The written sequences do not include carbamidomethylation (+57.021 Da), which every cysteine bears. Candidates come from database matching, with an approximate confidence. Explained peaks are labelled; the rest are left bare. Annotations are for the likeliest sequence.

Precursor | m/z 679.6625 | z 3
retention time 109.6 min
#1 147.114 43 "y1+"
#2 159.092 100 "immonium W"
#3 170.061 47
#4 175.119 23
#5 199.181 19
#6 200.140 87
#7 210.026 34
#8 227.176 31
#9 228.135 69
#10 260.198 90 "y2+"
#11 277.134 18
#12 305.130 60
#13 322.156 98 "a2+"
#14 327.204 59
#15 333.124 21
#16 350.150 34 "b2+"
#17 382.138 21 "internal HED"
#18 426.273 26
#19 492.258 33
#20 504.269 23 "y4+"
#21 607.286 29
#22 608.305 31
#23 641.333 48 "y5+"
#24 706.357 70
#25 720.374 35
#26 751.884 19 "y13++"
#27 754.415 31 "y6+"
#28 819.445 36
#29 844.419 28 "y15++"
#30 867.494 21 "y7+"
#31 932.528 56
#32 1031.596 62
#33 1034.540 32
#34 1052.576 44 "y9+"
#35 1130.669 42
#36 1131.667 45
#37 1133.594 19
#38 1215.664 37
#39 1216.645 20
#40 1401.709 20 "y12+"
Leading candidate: WYANTGEYGQLLHEDIK
Confidence in the match: high, 99%
Mods: none; Formula: C93H133N23O29; Intensity explained: 37%; Bonds covered: 10 of 16; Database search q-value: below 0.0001; Order not fixed by the main ion series: W1-Y2, A3-N4, G6-Y8, G9-Q10, E14-D15
Another precursor seems to contribute: NIVVIIPSFAER, charge 2, m/z 679.40; its peaks: y1+ 175.119, b2+ 228.135, b3+ 327.204, b4+ 426.273, y6+ 706.357, y7+ 819.445, y8+ 932.528, y9+ 1031.596, y10+ 1130.669

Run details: enzyme=trypsin. Acquisition was done on Q Exactive.